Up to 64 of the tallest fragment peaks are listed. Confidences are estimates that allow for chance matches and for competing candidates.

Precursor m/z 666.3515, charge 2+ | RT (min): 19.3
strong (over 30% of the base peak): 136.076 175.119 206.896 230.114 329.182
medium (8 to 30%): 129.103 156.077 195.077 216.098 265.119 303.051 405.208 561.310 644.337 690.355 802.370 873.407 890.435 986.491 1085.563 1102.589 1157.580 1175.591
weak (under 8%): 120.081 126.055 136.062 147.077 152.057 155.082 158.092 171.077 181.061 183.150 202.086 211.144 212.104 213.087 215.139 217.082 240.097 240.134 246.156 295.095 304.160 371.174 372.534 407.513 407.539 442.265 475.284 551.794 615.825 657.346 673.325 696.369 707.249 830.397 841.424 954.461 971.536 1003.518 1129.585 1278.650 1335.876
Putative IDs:
#1 TQVLAEERTER | very strong, 99%
Monoisotopic mass: 1330.6841 Da
Mass error: +3.3 ppm
Intensity explained: 55%
Bonds covered: 9 of 10
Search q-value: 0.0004
Taxon: Homo sapiens
Observed mass: 1330.688 Da
Cleavage: one end was not made by the enzyme
Residues whose order the peaks leave open: A5-E6
Peaks accounted for: y1-NH3 = 158.092 | y1 = 175.119 | b2-H2O = 212.104 | b2-NH3 = 213.087 | b2 = 230.114 | y2 = 304.160 | b3 = 329.182 | y3 = 405.208 | b4 = 442.265 | y9 2+ = 551.794 | y4 = 561.310 | y10 2+ = 615.825 | parent-H2O 2+ = 657.346 | y5-NH3 = 673.325 | y5 = 690.355 | y6-NH3 = 802.370 | y7-NH3 = 873.407 | y7 = 890.435 | y8-NH3 = 986.491 | y8 = 1003.518 | y9-NH3 = 1085.563 | y9 = 1102.589 | a10 = 1129.585 | b10 = 1157.580

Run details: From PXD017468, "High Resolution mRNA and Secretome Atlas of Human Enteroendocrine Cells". Sample from Homo sapiens. Sample conditions: material: organoid conditioned medium; treatment: forskolin; dose: 10 µM; time: 24 h secretion after 5 days differentiation; extract: 10 kDa filtrate, endogenous peptides. Protein cleavage by trypsin. How were the spectra acquired? On Q Exactive HF, using HCD.